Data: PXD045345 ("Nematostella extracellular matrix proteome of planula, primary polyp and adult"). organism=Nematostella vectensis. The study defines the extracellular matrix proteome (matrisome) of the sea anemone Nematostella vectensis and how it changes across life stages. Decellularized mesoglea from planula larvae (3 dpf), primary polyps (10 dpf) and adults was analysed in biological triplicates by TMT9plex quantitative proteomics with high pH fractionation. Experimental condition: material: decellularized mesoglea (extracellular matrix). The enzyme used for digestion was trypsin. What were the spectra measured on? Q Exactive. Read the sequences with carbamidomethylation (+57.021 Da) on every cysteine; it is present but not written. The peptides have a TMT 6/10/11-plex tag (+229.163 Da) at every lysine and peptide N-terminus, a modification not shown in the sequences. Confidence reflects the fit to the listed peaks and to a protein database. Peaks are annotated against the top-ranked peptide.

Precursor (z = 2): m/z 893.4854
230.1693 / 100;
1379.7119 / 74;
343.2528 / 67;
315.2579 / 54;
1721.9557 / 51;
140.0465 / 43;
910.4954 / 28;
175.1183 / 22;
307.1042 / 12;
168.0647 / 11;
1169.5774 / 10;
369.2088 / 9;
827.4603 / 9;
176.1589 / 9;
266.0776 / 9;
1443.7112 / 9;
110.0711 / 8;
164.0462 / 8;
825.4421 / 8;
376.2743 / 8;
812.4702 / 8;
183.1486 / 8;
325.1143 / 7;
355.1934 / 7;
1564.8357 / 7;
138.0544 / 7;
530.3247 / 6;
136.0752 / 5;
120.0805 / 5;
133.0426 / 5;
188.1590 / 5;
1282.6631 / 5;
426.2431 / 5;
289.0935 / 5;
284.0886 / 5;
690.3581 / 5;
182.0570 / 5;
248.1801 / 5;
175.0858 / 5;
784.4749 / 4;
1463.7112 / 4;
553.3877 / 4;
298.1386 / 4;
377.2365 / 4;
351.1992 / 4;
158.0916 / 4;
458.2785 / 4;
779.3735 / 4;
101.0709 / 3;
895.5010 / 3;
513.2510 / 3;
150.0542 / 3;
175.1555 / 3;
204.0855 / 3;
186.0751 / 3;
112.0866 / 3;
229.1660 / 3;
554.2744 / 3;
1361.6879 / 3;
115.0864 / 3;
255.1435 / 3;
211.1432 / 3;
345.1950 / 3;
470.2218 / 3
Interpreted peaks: y1+ = 175.12, y4+ = 530.32, y7+ = 827.46, y13+ = 1443.71, b1+ = 343.25, b3+ = 553.39, b6+ = 812.47, y1-NH3+ = 158.09, y8-CH4SO+ = 910.50, y11-CH4SO+ = 1169.58, y12-CH4SO+ = 1282.66, y13-CH4SO+ = 1379.71, b7-CH4SO+ = 895.50, a1+ = 315.26, a6+ = 784.47, internal PAE = 298.14, internal PLGS = 355.19, internal PLGSD = 470.22, immonium R-NH3 = 112.09, cleaved tag = 230.17
First choice: IPLGSDM[+15.9949]PAEIIER - 0.90
Theoretical neutral mass: 1784.9545 Da; Mass error: +1.0 ppm; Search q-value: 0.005; From protein: UspA domain-containing protein (NEMVEDRAFT_v1g211421, A7SFD3); Position in protein: 52-65; Stretches of unproven order: P2-L3, G4-D6, P8-E10, I11-E13